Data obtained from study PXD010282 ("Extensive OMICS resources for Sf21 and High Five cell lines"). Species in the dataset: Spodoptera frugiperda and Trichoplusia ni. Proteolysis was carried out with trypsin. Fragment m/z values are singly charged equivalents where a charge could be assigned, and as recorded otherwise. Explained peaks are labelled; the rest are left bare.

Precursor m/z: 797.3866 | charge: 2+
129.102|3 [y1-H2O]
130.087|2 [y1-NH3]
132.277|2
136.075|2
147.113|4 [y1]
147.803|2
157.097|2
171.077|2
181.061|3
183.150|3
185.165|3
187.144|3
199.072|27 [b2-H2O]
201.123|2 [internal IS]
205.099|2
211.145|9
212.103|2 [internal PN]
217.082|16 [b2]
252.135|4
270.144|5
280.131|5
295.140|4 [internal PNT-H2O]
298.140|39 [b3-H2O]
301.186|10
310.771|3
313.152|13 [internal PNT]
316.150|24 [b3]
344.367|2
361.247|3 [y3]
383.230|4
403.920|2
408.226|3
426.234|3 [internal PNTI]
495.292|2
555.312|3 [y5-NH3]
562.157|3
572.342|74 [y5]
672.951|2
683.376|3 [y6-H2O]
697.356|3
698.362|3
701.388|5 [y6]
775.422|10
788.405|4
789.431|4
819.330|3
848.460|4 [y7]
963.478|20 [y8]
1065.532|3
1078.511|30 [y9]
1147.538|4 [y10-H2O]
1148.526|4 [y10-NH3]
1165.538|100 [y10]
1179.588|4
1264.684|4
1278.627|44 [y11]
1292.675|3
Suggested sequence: ESVISDDFEPNTIK, 99%
Modified residues: none
Chemical formula: C69H108N16O27
Calculated mass: 1592.7570 Da
Precursor mass error: +1.0 ppm
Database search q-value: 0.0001
Protein: Kinesin-like protein KIF20B isoform X1 (LOC113499871, A0A7E5W7P1)
Protein positions: 1116-1129
Organism: Trichoplusia ni